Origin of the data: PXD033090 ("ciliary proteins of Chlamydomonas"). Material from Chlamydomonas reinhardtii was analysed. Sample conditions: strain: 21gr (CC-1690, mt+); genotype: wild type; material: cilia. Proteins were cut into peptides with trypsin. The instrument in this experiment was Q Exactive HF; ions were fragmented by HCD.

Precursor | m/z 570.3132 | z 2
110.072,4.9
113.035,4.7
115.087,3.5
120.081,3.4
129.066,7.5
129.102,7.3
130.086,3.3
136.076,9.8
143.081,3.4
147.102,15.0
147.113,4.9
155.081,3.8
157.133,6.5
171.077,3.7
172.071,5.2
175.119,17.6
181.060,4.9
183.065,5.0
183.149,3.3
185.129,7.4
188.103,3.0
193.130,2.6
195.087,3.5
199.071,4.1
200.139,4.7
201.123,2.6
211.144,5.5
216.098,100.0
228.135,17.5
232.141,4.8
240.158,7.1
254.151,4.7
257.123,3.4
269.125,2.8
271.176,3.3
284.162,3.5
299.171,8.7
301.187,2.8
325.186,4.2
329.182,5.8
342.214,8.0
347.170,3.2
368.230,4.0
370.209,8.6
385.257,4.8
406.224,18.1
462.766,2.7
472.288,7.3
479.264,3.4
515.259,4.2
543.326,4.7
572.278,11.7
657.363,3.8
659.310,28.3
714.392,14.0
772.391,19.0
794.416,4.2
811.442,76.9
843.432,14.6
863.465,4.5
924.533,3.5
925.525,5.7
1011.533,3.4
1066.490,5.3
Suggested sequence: TNLPGNASPLR
Confidence: firm, 99%
Modified residues: none
Theoretical neutral mass: 1138.6095 Da
Precursor mass error: +2.1 ppm
Matched intensity: 56%
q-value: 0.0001
Protein's organism: Chlamydomonas reinhardtii
Precursor neutral mass: 1138.612 Da
Interpreted peaks:
int(PG): 155.081
int(GN): 172.071
y1: 175.119
int(LP-CO): 183.149
a2: 188.103
b2-NH3: 199.071
int(NL-CO): 200.139
int(LP): 211.144
b2: 216.098
int(NL): 228.135
int(PGN): 269.125
y2-NH3: 271.176
a3: 301.187
int(NLP): 325.186
b3: 329.182
y3-NH3: 368.230
y3: 385.257
y8(2+): 406.224
y9(2+): 462.766
y4: 472.288
y5: 543.326
y6: 657.363
y7: 714.392
y8-NH3: 794.416
y8: 811.442
y9: 924.533